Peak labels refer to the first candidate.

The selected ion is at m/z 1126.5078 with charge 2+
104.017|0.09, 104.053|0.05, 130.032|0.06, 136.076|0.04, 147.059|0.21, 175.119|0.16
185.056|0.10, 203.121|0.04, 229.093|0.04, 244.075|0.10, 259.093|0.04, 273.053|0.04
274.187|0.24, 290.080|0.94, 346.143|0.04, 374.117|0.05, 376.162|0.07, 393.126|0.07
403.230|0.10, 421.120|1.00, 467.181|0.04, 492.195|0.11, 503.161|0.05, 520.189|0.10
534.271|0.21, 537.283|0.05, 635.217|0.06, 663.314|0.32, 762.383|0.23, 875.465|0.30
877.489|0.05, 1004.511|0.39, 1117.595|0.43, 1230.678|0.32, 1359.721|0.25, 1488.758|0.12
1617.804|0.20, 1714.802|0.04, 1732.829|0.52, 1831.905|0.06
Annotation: none made
Suggested sequence: none found
Neutral mass: 2251.001 Da

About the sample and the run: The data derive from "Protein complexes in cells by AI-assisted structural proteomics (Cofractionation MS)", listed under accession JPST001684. This one is from Bacillus subtilis subsp. subtilis str. 168. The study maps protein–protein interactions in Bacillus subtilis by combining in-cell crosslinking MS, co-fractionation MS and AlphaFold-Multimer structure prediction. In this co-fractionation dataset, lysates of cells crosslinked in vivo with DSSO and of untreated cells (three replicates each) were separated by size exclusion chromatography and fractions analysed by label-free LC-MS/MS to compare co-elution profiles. Conditions of this sample: strain: 168. Proteins were digested with trypsin. Acquisition instrument: Q Exactive.